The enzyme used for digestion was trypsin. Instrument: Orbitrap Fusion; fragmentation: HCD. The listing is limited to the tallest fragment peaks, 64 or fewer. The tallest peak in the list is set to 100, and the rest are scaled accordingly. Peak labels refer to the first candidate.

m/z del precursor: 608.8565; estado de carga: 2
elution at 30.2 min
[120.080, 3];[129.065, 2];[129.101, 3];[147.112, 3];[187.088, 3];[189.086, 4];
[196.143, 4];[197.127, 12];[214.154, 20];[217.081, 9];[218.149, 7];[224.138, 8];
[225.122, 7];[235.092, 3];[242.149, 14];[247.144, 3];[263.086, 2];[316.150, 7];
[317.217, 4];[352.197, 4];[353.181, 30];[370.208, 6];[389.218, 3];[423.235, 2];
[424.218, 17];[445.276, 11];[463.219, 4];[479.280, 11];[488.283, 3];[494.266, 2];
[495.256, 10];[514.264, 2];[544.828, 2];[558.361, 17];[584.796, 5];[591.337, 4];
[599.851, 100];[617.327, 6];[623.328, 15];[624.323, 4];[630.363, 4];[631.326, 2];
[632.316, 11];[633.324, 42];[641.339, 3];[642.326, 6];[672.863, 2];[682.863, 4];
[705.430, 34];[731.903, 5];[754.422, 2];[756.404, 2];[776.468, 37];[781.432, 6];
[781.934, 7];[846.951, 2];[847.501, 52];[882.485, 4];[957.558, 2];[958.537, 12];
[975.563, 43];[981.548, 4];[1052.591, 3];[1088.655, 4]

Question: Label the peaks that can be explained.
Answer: 147.112 y1 +K; 218.149 y2 +A; 317.217 y3 +V; 445.276 y4 +Q; 558.361 y5 +I; 705.430 y6 +F; 776.468 y7 +A; 847.501 y8 +A; 975.563 y9 +Q; 488.283 y9 2+; 1088.655 y10 +L; 544.828 y10 2+; 242.149 b2 +QL; 370.208 b3 +Q; 129.101 y1-H2O; 958.537 y9-NH3; 224.138 b2-H2O; 225.122 b2-NH3; 352.197 b3-H2O; 353.181 b3-NH3; 423.235 b4-H2O; 424.218 b4-NH3; 494.266 b5-H2O; 495.256 b5-NH3; 641.339 b6-H2O; 642.326 b6-NH3; 754.422 b7-H2O; 882.485 b8-H2O; 981.548 b9-H2O; 1052.591 b10-H2O; 214.154 a2; 599.851 p-H2O 2+; 389.218 int(FIQ); 120.080 imm(F)

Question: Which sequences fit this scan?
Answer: QLQAAFIQVAK - 0.99